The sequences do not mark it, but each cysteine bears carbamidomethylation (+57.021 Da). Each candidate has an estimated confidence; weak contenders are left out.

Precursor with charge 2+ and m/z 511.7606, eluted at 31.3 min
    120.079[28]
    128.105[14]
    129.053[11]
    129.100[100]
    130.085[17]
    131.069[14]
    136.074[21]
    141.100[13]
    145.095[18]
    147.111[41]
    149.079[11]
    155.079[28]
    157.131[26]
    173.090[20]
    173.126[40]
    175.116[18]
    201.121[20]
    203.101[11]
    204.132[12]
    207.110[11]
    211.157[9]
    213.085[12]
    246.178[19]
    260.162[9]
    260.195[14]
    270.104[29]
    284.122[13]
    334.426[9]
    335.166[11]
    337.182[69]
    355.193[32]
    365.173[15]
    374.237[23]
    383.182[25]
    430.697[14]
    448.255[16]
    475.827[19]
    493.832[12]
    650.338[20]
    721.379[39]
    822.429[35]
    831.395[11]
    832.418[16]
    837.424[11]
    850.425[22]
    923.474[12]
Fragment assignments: Imm-F (120.079), y1-H2O (129.100), y1-NH3 (130.085), a2 (145.095), y1 (147.111), b2-H2O (155.079), b2 (173.090), y2 (260.195), b3-H2O (284.122), y3 (374.237), y5 (650.338), y6 (721.379), y7-H2O (832.418), y7 (850.425)
Peptide: ATEAFENLK
Certainty: 0.99
Mods: none
Formula: C45H71N11O16
Calculated monoisotopic mass: 1021.5080 Da
Matched intensity: 40%
Bond coverage: 6 of 8

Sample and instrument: Organism(s): Arabidopsis thaliana. Proteolysis was carried out with trypsin. Spectra were recorded on Orbitrap Exploris 480 using HCD fragmentation.